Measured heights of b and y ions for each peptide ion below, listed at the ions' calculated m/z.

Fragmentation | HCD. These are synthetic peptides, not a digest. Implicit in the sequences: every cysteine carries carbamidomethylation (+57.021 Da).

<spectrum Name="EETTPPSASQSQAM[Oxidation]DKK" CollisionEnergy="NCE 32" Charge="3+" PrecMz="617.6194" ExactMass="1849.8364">
<mz>147.113 259.092 275.208 598.782 608.307 647.309 695.835 746.359 796.883 823.398 1038.488 1293.610</mz>
<relInt>2 4 5 1 2 15 100 4 3 2 2 2</relInt>
<ion>"y1" "b2" "y2" "y11++" "y5" "y12++" "y13++" "y14++" "y15++" "y7" "y9" "y12"</ion>
</spectrum>

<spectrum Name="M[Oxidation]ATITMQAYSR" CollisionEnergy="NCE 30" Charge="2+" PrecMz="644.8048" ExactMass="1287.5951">
<mz>175.119 219.080 262.151 320.127 378.179 425.214 496.251 624.310 755.350 856.398 969.482 1027.459 1070.530 1141.567</mz>
<relInt>18 64 5 23 3 7 13 20 35 100 56 5 59 11</relInt>
<ion>"y1" "b2" "y2" "b3" "y6++" "y3" "y4" "y5" "y6" "y7" "y8" "b9" "y9" "y10"</ion>
</spectrum>

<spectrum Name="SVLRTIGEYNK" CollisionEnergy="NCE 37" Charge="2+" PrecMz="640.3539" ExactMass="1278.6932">
<mz>147.113 187.108 261.156 300.192 424.219 456.293 547.304 557.341 610.283 727.446 824.415 856.489 980.516 1019.552 1093.600 1133.595</mz>
<relInt>25 11 26 2 10 10 1 8 4 17 2 100 2 21 4 17</relInt>
<ion>"y1" "b2" "y2" "b3" "y3" "b4" "y9++" "b5" "y5" "b7" "y7" "b8" "y8" "b9" "y9" "b10"</ion>
</spectrum>